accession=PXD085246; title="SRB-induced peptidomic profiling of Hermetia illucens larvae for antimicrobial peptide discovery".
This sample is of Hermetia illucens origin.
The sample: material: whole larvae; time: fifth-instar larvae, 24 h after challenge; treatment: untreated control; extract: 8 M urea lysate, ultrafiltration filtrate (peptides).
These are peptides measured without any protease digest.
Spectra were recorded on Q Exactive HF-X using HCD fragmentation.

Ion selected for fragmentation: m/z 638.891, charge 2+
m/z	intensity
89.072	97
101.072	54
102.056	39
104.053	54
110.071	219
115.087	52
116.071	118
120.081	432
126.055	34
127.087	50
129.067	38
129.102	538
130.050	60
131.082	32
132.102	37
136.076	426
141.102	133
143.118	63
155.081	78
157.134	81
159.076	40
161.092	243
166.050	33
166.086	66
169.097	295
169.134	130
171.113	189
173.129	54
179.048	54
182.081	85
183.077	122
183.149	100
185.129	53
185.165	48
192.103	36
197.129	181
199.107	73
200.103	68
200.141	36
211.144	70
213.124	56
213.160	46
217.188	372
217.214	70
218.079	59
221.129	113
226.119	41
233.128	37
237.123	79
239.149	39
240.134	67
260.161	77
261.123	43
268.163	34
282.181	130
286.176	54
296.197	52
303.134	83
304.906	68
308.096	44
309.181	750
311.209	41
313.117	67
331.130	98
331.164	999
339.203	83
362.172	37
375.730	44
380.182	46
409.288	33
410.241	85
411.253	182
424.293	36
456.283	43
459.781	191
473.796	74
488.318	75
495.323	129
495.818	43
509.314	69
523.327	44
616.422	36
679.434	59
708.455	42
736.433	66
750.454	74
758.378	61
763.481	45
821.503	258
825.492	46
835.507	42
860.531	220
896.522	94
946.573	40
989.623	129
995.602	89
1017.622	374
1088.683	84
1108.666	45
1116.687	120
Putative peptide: APIVAARAAPVVAA, probability 99%
Modified residues: none
Elemental formula: C58H101N17O15
Calculated mass: 1275.7663 Da
Observed mass: 1275.767 Da
Order not shown by the fragments: A1-P2
Matched peaks: y2 +AA at 161.092 | y3 +V at 260.161 | y5 +PV at 456.283 | y9 at 825.492 | y10 +A at 896.522 | y11 +V at 995.602 | b2 +AP at 169.097 | b3 +I at 282.181 | b6 +VAA at 523.327 | b7 +R at 679.434 | b8 +A at 750.454 | b8²⁺ at 375.730 | b9 +A at 821.503 | b9²⁺ at 411.253 | b10²⁺ +P at 459.781 | b11 +V at 1017.622 | b11²⁺ at 509.314 | b12 +V at 1116.687 | a2 at 141.102 | a11 at 989.623 | int(AAP) at 240.134 | int(PVV) at 296.197 | int(AAPV) at 339.203